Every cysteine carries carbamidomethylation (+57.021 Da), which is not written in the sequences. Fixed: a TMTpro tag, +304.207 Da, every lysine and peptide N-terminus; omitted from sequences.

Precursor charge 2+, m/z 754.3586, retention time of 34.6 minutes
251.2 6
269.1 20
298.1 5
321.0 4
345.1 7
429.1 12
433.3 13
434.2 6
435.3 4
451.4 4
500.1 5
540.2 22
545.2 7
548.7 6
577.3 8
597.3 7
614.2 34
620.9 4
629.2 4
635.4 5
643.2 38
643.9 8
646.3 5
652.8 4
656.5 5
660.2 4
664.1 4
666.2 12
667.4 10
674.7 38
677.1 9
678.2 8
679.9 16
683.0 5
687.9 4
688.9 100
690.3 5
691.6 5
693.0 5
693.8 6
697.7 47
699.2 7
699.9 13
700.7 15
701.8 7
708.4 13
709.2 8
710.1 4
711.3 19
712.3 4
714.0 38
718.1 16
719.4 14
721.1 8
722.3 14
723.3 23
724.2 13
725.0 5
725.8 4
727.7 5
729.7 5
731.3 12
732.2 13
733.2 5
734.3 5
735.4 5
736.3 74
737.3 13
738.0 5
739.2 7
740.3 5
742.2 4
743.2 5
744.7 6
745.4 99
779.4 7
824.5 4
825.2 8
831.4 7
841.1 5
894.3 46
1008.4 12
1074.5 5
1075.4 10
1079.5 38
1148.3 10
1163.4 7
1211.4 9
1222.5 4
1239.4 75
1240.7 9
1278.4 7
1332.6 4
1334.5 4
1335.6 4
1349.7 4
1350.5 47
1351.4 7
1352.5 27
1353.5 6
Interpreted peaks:
  269.1 y2
  429.1 y3
  500.1 y4
  614.2 y5
  1075.4 y10
  433.3 b1
  577.3 b3
  779.4 b5
  894.3 b6
  1008.4 b7
  1079.5 b8
  1239.4 b9
  688.9 b10(2+)
  660.2 b4-H2O
  1222.5 b9-NH3
  745.4 precursor-H2O(2+)
ID: QGSTTDNACHL
Posterior probability: 99%
Modified residues: only the fixed ones
Elemental formula: C54[13C]7H99N17[15N]2O23S
Theoretical neutral mass: 1506.7057 Da
Precursor error: -2.1 ppm
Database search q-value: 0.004
From protein: Tensin-1 (TNS1, Q9HBL0)
Location: 1801-1811
Protein's organism: Homo sapiens
Residues whose order the peaks leave open: G2-S3

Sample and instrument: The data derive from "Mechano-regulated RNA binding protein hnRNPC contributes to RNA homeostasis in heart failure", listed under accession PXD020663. Organism: Homo sapiens. Enzyme: trypsin. Spectra were acquired by CID fragmentation; the instrument was Orbitrap Fusion Lumos. MS2 resolution: low (0.5 m/z tolerance).